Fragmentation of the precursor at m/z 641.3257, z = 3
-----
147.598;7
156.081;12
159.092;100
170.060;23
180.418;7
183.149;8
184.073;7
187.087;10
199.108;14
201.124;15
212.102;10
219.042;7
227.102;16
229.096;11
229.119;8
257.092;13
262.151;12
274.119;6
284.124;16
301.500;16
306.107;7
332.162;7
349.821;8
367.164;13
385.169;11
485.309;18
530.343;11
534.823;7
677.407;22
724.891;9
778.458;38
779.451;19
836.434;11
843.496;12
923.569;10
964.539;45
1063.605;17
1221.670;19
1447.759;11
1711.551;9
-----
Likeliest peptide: WSSNPEGTVWTFNLRK (confidence 99%)
Mods: none | Molecular formula: C88H128N24O25 | Precursor error: +3.7 ppm | Bond coverage: 8 of 15 | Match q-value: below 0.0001 | Precursor neutral mass: 1920.955 Da | Residues the ladder does not order: W1-S2, S3-N4, P5-E6, G7-T8, N13-K16
Fragment ions:
y4+: 530.343
y5+: 677.407
y6+: 778.458
y7+: 964.539
y8+: 1063.605
y10+: 1221.670
y12+: 1447.759
b2+: 274.119
internal PE-CO: 199.108
internal TV: 201.124
internal NP: 212.102
internal PE: 227.102
internal PEG: 284.124
internal PEGT: 385.169
Imm-W: 159.092

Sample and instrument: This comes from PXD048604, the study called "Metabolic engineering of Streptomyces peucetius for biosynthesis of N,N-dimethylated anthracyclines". Species sampled: Streptomyces peucetius subsp. caesius. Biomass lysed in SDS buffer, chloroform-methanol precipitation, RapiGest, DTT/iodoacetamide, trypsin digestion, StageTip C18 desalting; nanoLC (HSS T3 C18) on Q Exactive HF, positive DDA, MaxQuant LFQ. Digestion of the proteins employed trypsin. The spectra come from Q Exactive HF, and fragmentation was by HCD.